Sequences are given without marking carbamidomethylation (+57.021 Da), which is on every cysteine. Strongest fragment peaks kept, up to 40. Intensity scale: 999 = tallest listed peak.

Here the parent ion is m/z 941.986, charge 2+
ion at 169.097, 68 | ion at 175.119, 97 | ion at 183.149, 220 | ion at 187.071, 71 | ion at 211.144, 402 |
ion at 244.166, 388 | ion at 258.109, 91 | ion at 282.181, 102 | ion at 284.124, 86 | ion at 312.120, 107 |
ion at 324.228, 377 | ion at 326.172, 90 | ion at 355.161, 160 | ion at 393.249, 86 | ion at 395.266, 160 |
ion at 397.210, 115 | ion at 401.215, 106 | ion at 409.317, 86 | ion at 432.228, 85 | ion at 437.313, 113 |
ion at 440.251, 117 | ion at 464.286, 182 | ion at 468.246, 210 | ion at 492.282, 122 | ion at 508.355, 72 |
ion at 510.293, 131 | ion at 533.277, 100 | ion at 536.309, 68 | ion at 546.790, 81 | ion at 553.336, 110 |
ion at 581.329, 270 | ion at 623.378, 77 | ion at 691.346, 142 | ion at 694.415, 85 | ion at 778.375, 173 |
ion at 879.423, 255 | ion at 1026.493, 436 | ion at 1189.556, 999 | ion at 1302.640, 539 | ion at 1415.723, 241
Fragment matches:
244.166	y2
432.228	y4
533.277	y5
691.346	y7
778.375	y8
879.423	y9
1026.493	y10
1189.556	y11
1302.640	y12
1415.723	y13
187.071	b2
258.109	b3
355.161	b4
468.246	b5
581.329	b6
694.415	b7
440.251	a5
553.336	a6
169.097	internal AP
183.149	internal PL-CO
211.144	internal PL
282.181	internal APL
284.124	internal DAP
324.228	internal PLL
395.266	internal APLL
397.210	internal DAPL
437.313	internal PLLI
Peptide matches:
- ADAPLLIYFTSGTTGMPK (confident)
Chemical formula: C86H135N19O26S
Explained intensity: 82%
Backbone bonds with an ion: 13 of 17
Protein match: AMP-binding protein (MXAN_0949, Q1DDR3)
Protein positions: 199-216
Organism: Myxococcus xanthus
Precursor neutral mass: 1881.957 Da

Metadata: Sample origin: Myxococcus xanthus DK 1622. Digestion of the proteins employed trypsin. Analysis was carried out on Q Exactive.